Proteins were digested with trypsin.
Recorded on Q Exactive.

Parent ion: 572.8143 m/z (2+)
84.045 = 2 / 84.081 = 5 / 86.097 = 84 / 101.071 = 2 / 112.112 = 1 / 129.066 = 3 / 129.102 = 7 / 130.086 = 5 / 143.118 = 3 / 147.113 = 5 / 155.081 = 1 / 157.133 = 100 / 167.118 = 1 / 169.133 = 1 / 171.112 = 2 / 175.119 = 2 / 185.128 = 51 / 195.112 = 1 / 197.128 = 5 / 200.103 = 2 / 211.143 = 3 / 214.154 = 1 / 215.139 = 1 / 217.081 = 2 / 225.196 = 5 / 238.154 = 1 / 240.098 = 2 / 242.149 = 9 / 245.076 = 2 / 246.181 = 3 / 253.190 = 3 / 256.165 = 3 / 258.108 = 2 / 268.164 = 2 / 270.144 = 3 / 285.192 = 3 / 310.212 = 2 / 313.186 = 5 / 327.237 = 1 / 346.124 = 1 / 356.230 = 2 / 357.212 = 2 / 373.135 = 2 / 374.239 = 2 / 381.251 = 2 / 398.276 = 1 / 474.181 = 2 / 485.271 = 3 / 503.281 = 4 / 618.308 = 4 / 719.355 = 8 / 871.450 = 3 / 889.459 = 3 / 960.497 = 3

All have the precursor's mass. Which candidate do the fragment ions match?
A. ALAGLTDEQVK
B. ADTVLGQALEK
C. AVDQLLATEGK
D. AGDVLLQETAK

ALAGLTDEQVK, listed as A. Number of matched b and y ions: 11 for A, 1 for B, 2 for C and 2 for D.

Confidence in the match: 99%
Peak labels:
84.05 → immonium E-H2O
84.08 → immonium K-NH3
86.10 → immonium L/I
101.07 → immonium Q
129.07 → internal-AG
129.10 → y1-H2O
130.09 → y1-NH3
143.12 → internal-GL-CO
147.11 → y1
157.13 → a2
167.12 → b2-H2O
171.11 → internal-GL
185.13 → b2
197.13 → internal-LT-H2O
215.14 → internal-LT
217.08 → internal-TD
238.15 → b3-H2O
240.10 → internal-EQ-H2O
242.15 → internal-LAG
245.08 → internal-DE
246.18 → y2
256.17 → b3
258.11 → internal-EQ
285.19 → a4
313.19 → b4
346.12 → internal-TDE
356.23 → y3-H2O
357.21 → y3-NH3
373.14 → internal-DEQ
374.24 → y3
474.18 → internal-TDEQ
485.27 → y4-H2O
503.28 → y4
618.31 → y5
719.36 → y6
871.45 → y8-H2O
889.46 → y8
960.50 → y9